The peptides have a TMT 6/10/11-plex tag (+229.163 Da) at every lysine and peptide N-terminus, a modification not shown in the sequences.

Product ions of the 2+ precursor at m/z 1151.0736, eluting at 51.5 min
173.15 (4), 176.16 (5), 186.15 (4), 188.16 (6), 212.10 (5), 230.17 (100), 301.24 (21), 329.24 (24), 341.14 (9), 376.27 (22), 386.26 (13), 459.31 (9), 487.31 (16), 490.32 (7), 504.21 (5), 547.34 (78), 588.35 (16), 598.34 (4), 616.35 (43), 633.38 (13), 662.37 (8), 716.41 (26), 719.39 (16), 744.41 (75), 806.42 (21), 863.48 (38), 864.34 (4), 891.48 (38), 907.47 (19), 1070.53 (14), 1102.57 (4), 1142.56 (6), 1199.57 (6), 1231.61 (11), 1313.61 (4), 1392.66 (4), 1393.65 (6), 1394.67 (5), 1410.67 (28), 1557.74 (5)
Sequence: VGTEQFPNEYTSGDGNK
Conf.: 0.99
Formula: C94[13C]8H155N23[15N]2O35; Error: -0.0 ppm; From protein: Beta-ureidopropionase (pyd3, Q6NP10); Residues: 312-328; Organism: Drosophila melanogaster
Matched peaks: 376.27 y1; 490.32 y2; 547.34 y3; 662.37 y4; 719.39 y5; 806.42 y6; 907.47 y7; 1070.53 y8; 1199.57 y9; 1313.61 y10; 1410.67 y11; 1557.74 y12; 329.24 b1; 386.26 b2; 487.31 b3; 616.35 b4; 744.41 b5; 891.48 b6; 1102.57 b8; 1231.61 b9; 1394.67 b10; 1392.66 y11-18; 1393.65 y11-17; 598.34 b4-18; 301.24 a1; 459.31 a3; 588.35 a4; 716.41 a5; 863.48 a6; 1142.56 p-17^2+; 212.10 internal PN; 341.14 internal PNE; 504.21 internal PNEY; 230.17 cleaved tag

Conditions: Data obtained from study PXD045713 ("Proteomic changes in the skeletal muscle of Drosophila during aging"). The sample material stems from Drosophila melanogaster. Conditions of this sample: run type: fraction series; strain: w1118; material: thorax (skeletal muscle), male; mixed conditions: age 1 week and 8 weeks; fraction: 8. Proteins were cut into peptides with trypsin. Tandem mass spectra were obtained on Orbitrap Fusion by means of HCD fragmentation.